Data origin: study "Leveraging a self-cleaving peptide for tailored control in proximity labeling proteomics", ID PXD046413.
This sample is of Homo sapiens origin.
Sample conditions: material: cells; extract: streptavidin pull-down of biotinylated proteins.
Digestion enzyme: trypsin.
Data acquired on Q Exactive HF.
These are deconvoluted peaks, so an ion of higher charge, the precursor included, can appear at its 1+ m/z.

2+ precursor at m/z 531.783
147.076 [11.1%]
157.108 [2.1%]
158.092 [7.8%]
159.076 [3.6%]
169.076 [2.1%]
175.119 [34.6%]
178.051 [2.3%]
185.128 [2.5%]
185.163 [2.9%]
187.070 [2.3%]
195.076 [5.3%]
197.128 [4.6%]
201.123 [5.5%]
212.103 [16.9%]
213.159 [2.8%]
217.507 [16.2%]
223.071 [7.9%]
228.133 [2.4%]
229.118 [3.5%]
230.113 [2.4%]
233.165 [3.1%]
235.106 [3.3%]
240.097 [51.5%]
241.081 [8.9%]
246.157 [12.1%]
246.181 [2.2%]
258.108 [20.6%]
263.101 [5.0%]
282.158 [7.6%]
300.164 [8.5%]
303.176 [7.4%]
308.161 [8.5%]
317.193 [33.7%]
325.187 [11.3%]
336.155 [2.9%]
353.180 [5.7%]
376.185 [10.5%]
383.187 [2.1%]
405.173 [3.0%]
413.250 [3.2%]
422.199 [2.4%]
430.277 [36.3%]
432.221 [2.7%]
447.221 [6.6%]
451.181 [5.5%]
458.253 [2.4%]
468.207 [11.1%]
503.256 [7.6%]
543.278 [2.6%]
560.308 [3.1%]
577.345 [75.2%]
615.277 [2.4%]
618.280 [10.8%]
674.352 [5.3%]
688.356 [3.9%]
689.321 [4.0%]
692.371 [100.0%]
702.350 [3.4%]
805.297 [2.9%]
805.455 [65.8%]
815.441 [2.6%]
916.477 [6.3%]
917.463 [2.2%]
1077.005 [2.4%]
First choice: EQIDFLAAR
Estimated confidence: 0.99
PTMs: none
Theoretical neutral mass: 1061.5506 Da
Intensity explained: 73%
Backbone bonds with an ion: 7 of 8
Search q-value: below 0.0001
Precursor neutral mass: 1061.551 Da
Order taken from the database: E1-Q2
Peak assignments: 157.108 y1-H2O | 158.092 y1-NH3 | 175.119 y1 | 185.128 int. LA | 201.123 int. ID-CO | 229.118 int. ID | 230.113 a2 | 235.106 int. DF-CO | 240.097 b2-H2O | 241.081 b2-NH3 | 246.157 y2 | 258.108 b2 | 263.101 int. DF | 300.164 y3-NH3 | 317.193 y3 | 353.180 b3-H2O | 376.185 int. IDF | 413.250 y4-NH3 | 430.277 y4 | 447.221 int. DFLA | 458.253 y8-H2O++ | 468.207 b4-H2O | 577.345 y5 | 615.277 b5-H2O | 692.371 y6 | 805.455 y7